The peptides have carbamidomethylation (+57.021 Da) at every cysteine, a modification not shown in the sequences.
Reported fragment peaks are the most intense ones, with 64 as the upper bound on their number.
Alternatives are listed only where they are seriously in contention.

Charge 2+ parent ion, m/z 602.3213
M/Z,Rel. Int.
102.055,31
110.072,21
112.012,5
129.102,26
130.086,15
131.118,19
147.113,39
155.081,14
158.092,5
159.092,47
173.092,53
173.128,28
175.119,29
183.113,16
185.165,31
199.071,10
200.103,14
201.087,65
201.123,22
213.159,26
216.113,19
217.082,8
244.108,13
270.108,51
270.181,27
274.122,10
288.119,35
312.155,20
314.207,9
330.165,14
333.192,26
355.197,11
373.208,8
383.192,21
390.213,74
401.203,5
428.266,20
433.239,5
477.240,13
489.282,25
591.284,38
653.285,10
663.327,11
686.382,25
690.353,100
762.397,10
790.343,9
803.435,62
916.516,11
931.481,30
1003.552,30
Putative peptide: AESLIVNSTNR, very strong, 99%
PTMs: none
Molecular formula: C49H86N16O19
Theoretical neutral mass: 1202.6255 Da
Precursor error: +2.1 ppm
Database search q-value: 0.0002
From protein: DNA-directed RNA polymerase subunit omega (rpoZ, Q31MH9)
Location: 16-26
Protein's organism: Synechococcus elongatus
Neutral mass: 1202.628 Da
Fragment ions: 102.055 [immonium E], 158.092 [y1-NH3], 173.092 [a2], 175.119 [y1], 185.165 [internal-IV-CO], 199.071 [internal-ES-H2O], 201.087 [b2], 213.159 [internal-IV], 217.082 [internal-ES], 270.108 [b3-H2O], 288.119 [b3], 314.207 [internal-SLI], 373.208 [a4], 383.192 [b4-H2O], 390.213 [y3], 401.203 [b4], 477.240 [y4], 591.284 [y5], 690.353 [y6], 803.435 [y7], 916.516 [y8], 1003.552 [y9]
Apparently also in the isolation window: LSEIVETTQGK/2 at m/z 602.83, with 147.113 [y1], 201.123 [b2], 330.165 [b3], 433.239 [y4], 663.327 [y6], 762.397 [y7]

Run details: Material from Synechococcus elongatus PCC 7942 = FACHB-805 was analysed. Conditions of this sample: strain: PCC 7942; material: isolated thylakoid membranes; genotype: wild type; medium: BG11; treatment: growth light (40 µmol photons m-2 s-1); time: 14 days. Proteolysis was carried out with trypsin. Measurements were performed with Q Exactive as the instrument.